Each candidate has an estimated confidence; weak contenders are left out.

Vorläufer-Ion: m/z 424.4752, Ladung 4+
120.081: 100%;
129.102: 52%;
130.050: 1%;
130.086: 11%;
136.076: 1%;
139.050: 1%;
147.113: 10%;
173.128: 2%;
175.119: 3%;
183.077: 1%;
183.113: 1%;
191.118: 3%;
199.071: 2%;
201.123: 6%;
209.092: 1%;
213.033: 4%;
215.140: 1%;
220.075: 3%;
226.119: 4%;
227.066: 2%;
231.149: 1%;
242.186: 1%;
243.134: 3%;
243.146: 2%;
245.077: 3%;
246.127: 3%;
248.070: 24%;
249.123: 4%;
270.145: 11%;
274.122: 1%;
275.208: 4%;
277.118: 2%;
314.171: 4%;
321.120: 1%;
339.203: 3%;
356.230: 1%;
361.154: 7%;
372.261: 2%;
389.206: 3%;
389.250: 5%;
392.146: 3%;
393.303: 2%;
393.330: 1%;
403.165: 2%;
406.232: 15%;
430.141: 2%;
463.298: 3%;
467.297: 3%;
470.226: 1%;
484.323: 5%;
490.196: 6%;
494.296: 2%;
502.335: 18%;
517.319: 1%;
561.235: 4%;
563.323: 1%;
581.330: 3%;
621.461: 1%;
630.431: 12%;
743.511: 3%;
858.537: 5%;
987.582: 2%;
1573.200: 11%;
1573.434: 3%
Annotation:
y1+ +K: 147.113
y2+ +K: 275.208
y3+ +N: 389.250
y4+ +L: 502.335
y5+ +K: 630.431
y6+ +L: 743.511
y6++: 372.261
y7+ +D: 858.537
y8+ +E: 987.582
y8++: 494.296
b2+ +SC(cam): 248.070
b3+ +I: 361.154
b4+ +E: 490.196
b5+ +A: 561.235
y1-H2O+: 129.102
y1-NH3+: 130.086
y4-H2O+: 484.323
a2+: 220.075
IE-CO internal: 215.140
ED-H2O internal: 227.066
LK internal: 242.186
IE internal: 243.134
NK internal: 243.146
ED internal: 245.077
C(cam)I-CO internal: 246.127
FE-CO internal: 249.123
C(cam)I internal: 274.122
FE internal: 277.118
IEA internal: 314.171
KLN internal: 356.230
FED internal: 392.146
C(cam)IE internal: 403.165
imm F: 120.081
Peptide call: SC(cam)IEAFEDLKLNKK
P(correct): 99%
Modified residues: carbamidomethylation on C2 | Molecular formula: C74H123N19O24S | Calculated mass: 1693.8709 Da | Intensity explained: 76% | Cleavages seen: 12 of 13 | From protein: Cofilin, actophorin, putative (G4LX89) | Organism: Schistosoma mansoni | Observed mass: 1693.872 Da

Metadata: Sample source (organism): Schistosoma mansoni. Recorded for this sample: material: esophageal fragment; time: adult, 45 days after mouse infection. Proteins were proteolysed with trypsin.